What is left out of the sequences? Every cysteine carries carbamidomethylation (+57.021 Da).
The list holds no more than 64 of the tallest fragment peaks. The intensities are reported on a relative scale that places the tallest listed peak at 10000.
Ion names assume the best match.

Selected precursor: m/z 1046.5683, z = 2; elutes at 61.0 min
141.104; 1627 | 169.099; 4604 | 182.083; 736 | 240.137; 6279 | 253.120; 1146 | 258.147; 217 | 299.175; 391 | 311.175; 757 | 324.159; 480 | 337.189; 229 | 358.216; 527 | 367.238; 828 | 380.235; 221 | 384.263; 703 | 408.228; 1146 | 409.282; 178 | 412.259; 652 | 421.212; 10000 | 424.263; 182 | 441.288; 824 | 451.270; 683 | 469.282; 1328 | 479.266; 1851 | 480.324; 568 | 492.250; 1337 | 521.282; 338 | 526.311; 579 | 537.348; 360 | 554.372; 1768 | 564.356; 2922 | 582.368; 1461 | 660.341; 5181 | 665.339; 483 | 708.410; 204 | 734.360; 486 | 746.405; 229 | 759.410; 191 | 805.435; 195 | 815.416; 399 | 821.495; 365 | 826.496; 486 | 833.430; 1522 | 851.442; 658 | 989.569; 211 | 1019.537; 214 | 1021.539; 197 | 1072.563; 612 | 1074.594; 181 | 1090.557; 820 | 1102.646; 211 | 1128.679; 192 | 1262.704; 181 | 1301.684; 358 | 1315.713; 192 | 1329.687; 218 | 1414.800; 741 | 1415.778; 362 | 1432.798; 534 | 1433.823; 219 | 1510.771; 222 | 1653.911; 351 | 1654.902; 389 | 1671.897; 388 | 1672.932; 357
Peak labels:
ion	m/z
y1	182.083
y2	253.120
y3	324.159
y4	421.212
y5	492.250
y7	660.341
y8	759.410
y15	1510.771
b4	299.175
b5	412.259
b6	469.282
b7	582.368
b9	826.496
b11	1102.646
b15	1432.798
b6-H2O	451.270
b7-H2O	564.356
b14-H2O	1315.713
b18-H2O	1653.911
a5	384.263
a6	441.288
a7	554.372
int. PA-CO	141.104
int. PA	169.099
int. PAA	240.137
int. AAPA	311.175
int. PAAP	337.189
int. IPF	358.216
int. PAAPA	408.228
int. PAAPAA	479.266
int. PFLY	521.282
int. PFLYGS	665.339
b18-H2O 13C	1654.902
Suggested sequence: GLAGLGIPFLYGSSVPAAPAAY [99%]
Precursor mass error: +8.6 ppm; Backbone bonds with an ion: 13 of 21; From protein: Sterile alpha motif domain-containing protein 7 (SAMD7, Q7Z3H4); Position in protein: 118-139

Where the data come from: Organism of origin: Homo sapiens. Fragmentation was done with HCD.